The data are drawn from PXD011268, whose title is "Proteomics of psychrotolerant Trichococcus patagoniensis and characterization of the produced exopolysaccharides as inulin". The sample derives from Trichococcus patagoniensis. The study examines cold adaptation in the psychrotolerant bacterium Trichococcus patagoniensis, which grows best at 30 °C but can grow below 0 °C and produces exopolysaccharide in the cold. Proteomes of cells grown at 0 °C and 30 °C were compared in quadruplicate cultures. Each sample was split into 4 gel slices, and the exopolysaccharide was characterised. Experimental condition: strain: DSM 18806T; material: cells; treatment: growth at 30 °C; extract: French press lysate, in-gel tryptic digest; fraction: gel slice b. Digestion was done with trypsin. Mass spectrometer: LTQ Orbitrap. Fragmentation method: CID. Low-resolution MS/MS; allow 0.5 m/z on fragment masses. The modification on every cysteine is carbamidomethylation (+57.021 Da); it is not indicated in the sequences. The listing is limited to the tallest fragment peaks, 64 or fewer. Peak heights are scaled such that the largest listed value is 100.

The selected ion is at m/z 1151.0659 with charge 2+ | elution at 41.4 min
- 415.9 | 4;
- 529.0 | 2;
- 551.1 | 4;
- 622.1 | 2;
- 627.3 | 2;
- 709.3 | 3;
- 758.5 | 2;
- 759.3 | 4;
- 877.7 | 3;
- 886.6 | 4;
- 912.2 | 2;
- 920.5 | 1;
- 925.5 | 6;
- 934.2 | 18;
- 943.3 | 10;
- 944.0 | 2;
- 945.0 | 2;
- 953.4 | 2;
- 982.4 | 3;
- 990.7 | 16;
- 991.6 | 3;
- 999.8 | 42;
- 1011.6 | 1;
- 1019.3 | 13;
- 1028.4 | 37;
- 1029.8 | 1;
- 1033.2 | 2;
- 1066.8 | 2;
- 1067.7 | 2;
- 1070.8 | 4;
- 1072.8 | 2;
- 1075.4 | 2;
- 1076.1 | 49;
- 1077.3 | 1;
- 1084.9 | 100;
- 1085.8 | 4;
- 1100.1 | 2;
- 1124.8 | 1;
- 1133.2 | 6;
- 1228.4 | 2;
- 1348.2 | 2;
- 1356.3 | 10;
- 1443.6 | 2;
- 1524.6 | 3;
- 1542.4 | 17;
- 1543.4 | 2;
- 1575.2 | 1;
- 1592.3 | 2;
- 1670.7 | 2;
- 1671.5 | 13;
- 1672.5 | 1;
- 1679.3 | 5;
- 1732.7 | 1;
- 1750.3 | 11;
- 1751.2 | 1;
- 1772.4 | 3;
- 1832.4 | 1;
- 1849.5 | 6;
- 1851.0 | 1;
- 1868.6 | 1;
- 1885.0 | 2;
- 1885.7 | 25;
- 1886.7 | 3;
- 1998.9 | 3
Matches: {"HNTVVASDEM(ox)QQSVETILGLN": "confident"}
Formula: C95H157N27O37S
Calculated monoisotopic mass: 2300.0954 Da
Bonds covered: 13 of 20
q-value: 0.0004
Organism: Trichococcus patagoniensis
Observed mass: 2300.117 Da
Marked peaks:
- 415.9 | 4 = y4;
- 529.0 | 2 = unknown;
- 551.1 | 4 = b5;
- 622.1 | 2 = unknown;
- 627.3 | 2 = unknown;
- 709.3 | 3 = b7;
- 758.5 | 2 = unknown;
- 759.3 | 4 = y7;
- 877.7 | 3 = unknown;
- 886.6 | 4 = b16^2+;
- 912.2 | 2 = unknown;
- 920.5 | 1 = unknown;
- 925.5 | 6 = unknown;
- 934.2 | 18 = b17-H2O^2+;
- 943.3 | 10 = b17^2+;
- 944.0 | 2 = unknown;
- 945.0 | 2 = unknown;
- 953.4 | 2 = unknown;
- 982.4 | 3 = unknown;
- 990.7 | 16 = b18-H2O^2+;
- 991.6 | 3 = unknown;
- 999.8 | 42 = b18^2+;
- 1011.6 | 1 = unknown;
- 1019.3 | 13 = b19-H2O^2+;
- 1028.4 | 37 = b19^2+;
- 1029.8 | 1 = unknown;
- 1033.2 | 2 = unknown;
- 1066.8 | 2 = unknown;
- 1067.7 | 2 = unknown;
- 1070.8 | 4 = unknown;
- 1072.8 | 2 = unknown;
- 1075.4 | 2 = unknown;
- 1076.1 | 49 = unknown;
- 1077.3 | 1 = unknown;
- 1084.9 | 100 = b20^2+;
- 1085.8 | 4 = unknown;
- 1100.1 | 2 = b10;
- 1124.8 | 1 = unknown;
- 1133.2 | 6 = unknown;
- 1228.4 | 2 = unknown;
- 1348.2 | 2 = unknown;
- 1356.3 | 10 = b12;
- 1443.6 | 2 = unknown;
- 1524.6 | 3 = b14-H2O;
- 1542.4 | 17 = b14;
- 1543.4 | 2 = b14 13C;
- 1575.2 | 1 = unknown;
- 1592.3 | 2 = y14;
- 1670.7 | 2 = unknown;
- 1671.5 | 13 = b15;
- 1672.5 | 1 = b15 13C;
- 1679.3 | 5 = y15;
- 1732.7 | 1 = unknown;
- 1750.3 | 11 = unknown;
- 1751.2 | 1 = unknown;
- 1772.4 | 3 = b16;
- 1832.4 | 1 = unknown;
- 1849.5 | 6 = y17;
- 1851.0 | 1 = unknown;
- 1868.6 | 1 = unknown;
- 1885.0 | 2 = unknown;
- 1885.7 | 25 = b17;
- 1886.7 | 3 = b17 13C;
- 1998.9 | 3 = b18